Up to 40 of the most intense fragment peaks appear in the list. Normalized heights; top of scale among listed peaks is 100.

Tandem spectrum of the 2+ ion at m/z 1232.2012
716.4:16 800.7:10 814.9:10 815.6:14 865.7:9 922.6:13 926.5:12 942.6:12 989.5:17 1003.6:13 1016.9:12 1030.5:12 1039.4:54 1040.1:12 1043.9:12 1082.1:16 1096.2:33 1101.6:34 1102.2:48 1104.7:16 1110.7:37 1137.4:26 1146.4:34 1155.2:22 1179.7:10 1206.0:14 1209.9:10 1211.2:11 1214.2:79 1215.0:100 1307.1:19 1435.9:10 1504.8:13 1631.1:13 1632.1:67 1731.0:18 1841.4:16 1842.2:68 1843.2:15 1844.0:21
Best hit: QDQNK[Label:13C(6)15N(2)]PLPVEHQVLIIYALTK[Label:13C(6)15N(2)] (prob. 99%)
Mods: a heavy SILAC label on K5 and a heavy SILAC label on K21
Calculated monoisotopic mass: 2462.3868 Da
Error: +0.4 ppm
Intensity explained: 33%
Bonds covered: 8 of 20
Source protein: ATP synthase subunit alpha (atpA, A6QIU9)
Residues: 422-442
Species: Staphylococcus aureus
Peaks accounted for:
716.4 16 y6
800.7 10 none
814.9 10 none
815.6 14 b7-NH3
865.7 9 none
922.6 13 none
926.5 12 none
942.6 12 y8
989.5 17 none
1003.6 13 none
1016.9 12 none
1030.5 12 none
1039.4 54 none
1040.1 12 none
1043.9 12 none
1082.1 16 none
1096.2 33 none
1101.6 34 none
1102.2 48 none
1104.7 16 b19++
1110.7 37 y19++
1137.4 26 none
1146.4 34 none
1155.2 22 none
1179.7 10 none
1206.0 14 none
1209.9 10 none
1211.2 11 none
1214.2 79 none
1215.0 100 none
1307.1 19 y11
1435.9 10 y12
1504.8 13 b13-NH3
1631.1 13 none
1632.1 67 y14
1731.0 18 b15-NH3
1841.4 16 none
1842.2 68 y16
1843.2 15 y16 iso1
1844.0 21 b16-NH3

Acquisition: Source species: Staphylococcus aureus subsp. aureus str. Newman. Experimental condition: strain: Newman; material: cells; medium: chemically defined medium without methionine; treatment: methionine addition after methionine deprivation; dose: 10 mM methionine. Digestion: trypsin. Fragment masses are of low resolution, good to about 0.5 m/z.